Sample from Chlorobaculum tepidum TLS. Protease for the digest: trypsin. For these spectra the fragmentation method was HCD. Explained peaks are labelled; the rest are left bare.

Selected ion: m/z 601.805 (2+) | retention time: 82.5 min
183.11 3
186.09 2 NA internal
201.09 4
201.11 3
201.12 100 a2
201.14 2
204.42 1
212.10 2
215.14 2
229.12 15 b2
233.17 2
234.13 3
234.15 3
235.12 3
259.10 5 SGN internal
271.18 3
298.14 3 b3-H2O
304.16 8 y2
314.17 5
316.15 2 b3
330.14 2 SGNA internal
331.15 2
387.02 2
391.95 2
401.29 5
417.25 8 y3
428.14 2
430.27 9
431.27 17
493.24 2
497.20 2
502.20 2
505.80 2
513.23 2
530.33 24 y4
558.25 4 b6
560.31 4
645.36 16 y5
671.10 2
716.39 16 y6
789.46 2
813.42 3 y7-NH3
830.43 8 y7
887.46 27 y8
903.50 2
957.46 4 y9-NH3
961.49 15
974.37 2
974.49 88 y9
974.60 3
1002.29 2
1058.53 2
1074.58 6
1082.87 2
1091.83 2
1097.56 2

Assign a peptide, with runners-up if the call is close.
DISGNADLIER 0.99